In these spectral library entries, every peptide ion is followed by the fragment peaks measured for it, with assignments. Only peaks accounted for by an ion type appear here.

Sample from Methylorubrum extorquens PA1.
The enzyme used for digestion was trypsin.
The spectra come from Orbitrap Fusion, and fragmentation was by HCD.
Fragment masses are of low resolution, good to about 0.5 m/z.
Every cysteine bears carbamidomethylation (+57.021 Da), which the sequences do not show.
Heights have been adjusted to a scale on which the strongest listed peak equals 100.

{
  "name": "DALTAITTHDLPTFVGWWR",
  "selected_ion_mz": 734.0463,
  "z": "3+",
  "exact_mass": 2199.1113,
  "mz": [120.1, 175.1, 181.2, 187.1, 300.2, 361.3, 401.3, 511.4, 547.4, 567.4, 604.4, 605.4, 703.4, 704.6, 850.5, 851.5, 865.3, 900.9, 942.3, 951.0, 951.6, 952.5, 1031.7, 1039.6, 1040.7, 1048.6, 1152.7, 1153.7, 1161.7, 1162.8, 1276.8],
  "intensity": [43, 13, 22, 83, 41, 15, 28, 27, 30, 15, 100, 32, 41, 18, 52, 24, 32, 47, 25, 23, 97, 19, 14, 34, 22, 72, 31, 20, 28, 19, 14],
  "label": ["Imm-F", "y1", "y2^2", "b2", "b3", "y2", "b4", "b10-H2O^2", "y3", "b6-H2O", "y4", "y4 13C", "y5", "y5 13C", "y6", "y6 13C", "y14^2", "y15^2", "y16-H2O^2", "y16^2", "y7", "y7 13C", "y8-NH3", "b10", "b10 13C", "y8", "b11", "b11 13C", "y9", "y9 13C", "y10"]
}
Match confidence: 99%

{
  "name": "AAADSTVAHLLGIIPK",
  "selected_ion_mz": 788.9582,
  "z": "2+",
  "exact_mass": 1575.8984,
  "mz": [115.2, 129.1, 143.1, 147.2, 226.2, 244.0, 329.2, 357.4, 499.2, 682.7, 780.2, 824.6, 890.9, 937.7, 961.7, 1050.6, 1060.7, 1061.9, 1107.7, 1108.8, 1220.7, 1248.8, 1333.9, 1335.0],
  "intensity": [9, 21, 14, 15, 34, 100, 12, 18, 19, 9, 13, 20, 18, 25, 20, 15, 19, 14, 14, 10, 33, 11, 40, 14],
  "label": ["a2", "y1-H2O", "b2", "y1", "y2-H2O", "y2", "b4", "y3", "b6-H2O", "y13^2", "parent-H2O^2", "b9", "y8", "b10", "y9", "b11", "y10", "y10 13C", "b12", "b12 13C", "b13", "y12", "b14", "b14 13C"]
}
Match confidence: 99%

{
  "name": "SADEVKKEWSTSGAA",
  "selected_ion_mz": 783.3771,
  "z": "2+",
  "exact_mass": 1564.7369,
  "mz": [131.2, 274.2, 305.1, 403.1, 474.2, 493.3, 502.1, 647.0, 679.5, 704.3, 739.1, 774.6, 887.6, 1064.7, 1065.7, 1073.7, 1160.6, 1161.6],
  "intensity": [52, 23, 20, 34, 22, 24, 55, 36, 20, 26, 100, 62, 27, 31, 24, 31, 43, 22],
  "label": ["a2", "b3", "y4", "b4", "a5", "y6", "b5", "y12^2", "y7", "y13^2", "b14^2", "parent-H2O^2", "b8", "y10", "y10 13C", "b9", "b10", "b10 13C"]
}
Match confidence: 99%

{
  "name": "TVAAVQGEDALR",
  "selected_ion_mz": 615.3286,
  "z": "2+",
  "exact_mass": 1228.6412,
  "mz": [173.2, 175.2, 201.1, 254.0, 272.2, 288.1, 315.3, 325.2, 343.1, 359.1, 385.7, 394.9, 424.2, 444.3, 474.3, 479.7, 515.3, 570.3, 603.3, 660.4, 661.5, 770.5, 771.4, 772.5, 788.4, 789.5, 887.6, 888.6, 958.5, 959.6, 1029.5, 1030.6],
  "intensity": [100, 12, 62, 9, 49, 5, 8, 22, 36, 12, 7, 9, 10, 5, 12, 5, 9, 7, 4, 82, 16, 9, 32, 6, 62, 14, 36, 14, 34, 8, 60, 14],
  "label": ["a2", "y1", "b2", "b3-H2O", "b3", "y2", "a4", "b4-H2O", "b4", "y3", "y7-H2O^2", "y7^2", "b5-H2O", "y8^2", "y4", "y9^2", "y10^2", "b6", "y5", "y6", "y6 13C", "y7-H2O", "y7-NH3", "y7-NH3 13C", "y7", "y7 13C", "y8", "y8 13C", "y9", "y9 13C", "y10", "y10 13C"]
}
Match confidence: 99%